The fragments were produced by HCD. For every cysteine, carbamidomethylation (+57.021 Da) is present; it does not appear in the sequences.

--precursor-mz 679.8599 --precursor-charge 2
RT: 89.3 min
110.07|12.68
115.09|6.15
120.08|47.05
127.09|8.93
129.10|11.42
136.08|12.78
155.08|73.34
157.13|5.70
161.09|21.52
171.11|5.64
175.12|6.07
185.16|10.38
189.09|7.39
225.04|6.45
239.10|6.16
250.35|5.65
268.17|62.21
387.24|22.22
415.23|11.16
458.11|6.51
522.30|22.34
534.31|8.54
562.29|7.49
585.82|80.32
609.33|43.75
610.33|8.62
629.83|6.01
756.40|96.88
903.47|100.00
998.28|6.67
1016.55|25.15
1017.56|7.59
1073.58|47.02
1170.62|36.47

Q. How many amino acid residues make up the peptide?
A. Residue count: 12.

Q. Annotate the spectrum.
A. 903.47 [y7], 756.40 [y6], 585.82 [y10^2], 155.08 [internal PG], 268.17 [internal PGL], 120.08 [imm(F)], 1073.58 [y9], 609.33 [y5], 1170.62 [y10], 1016.55 [y8], 522.30 [y4], 161.09 [a2], 415.23 [internal PGLF], 127.09 [internal PG-CO], 189.09 [b2], 175.12 [y1], 171.11 [internal GL]

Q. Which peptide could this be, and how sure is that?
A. {"TSPGLFFSLFSR": "secure"}